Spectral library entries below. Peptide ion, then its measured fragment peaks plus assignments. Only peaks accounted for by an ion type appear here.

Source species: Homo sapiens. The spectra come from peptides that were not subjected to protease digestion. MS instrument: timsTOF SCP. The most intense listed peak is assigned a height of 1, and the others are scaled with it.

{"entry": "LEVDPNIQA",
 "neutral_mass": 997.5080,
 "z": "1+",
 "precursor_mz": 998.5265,
 "data": [[243.135, 0.03, "b2"], [325.189, 0.19, "int PNI"], [327.132, 0.06, "int DPN"], [342.213, 0.05, "b3"], [426.200, 0.02, "int VDPN"], [428.220, 0.03, "y4-NH3"], [440.216, 0.23, "int DPNI"], [453.248, 0.21, "int PNIQ"], [457.232, 0.16, "b4"], [525.274, 0.16, "y5-NH3"], [536.277, 0.08, "b5-H2O"], [542.296, 1.00, "y5"], [554.291, 0.12, "b5"], [651.304, 0.10, "b6-NH3"], [657.319, 0.23, "y6"], [668.325, 0.50, "b6"], [753.420, 0.15, "a7"], [756.391, 0.11, "y7"], [763.409, 0.03, "b7-H2O"], [764.379, 0.15, "b7-NH3"], [781.412, 0.95, "b7"], [885.453, 0.03, "y8"], [891.446, 0.11, "b8-H2O"], [909.477, 0.25, "b8"], [980.511, 0.04, "parent-H2O"], [981.510, 0.18, "parent-NH3"]]}
How sure: 99%

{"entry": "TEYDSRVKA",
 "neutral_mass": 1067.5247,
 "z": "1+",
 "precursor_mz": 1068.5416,
 "data": [[456.297, 0.07, "y4-NH3"], [471.301, 0.05, "int SRVK"], [560.351, 1.00, "y5"], [578.221, 0.02, "b5-H2O"], [657.366, 0.03, "y6-H2O"], [675.387, 0.06, "y6"], [735.296, 0.03, "b6-NH3"], [752.318, 0.28, "b6"], [838.441, 0.17, "y7"], [851.381, 0.07, "b7"], [979.487, 0.13, "b8"], [1050.535, 0.03, "parent-H2O"]]}
How sure: 99%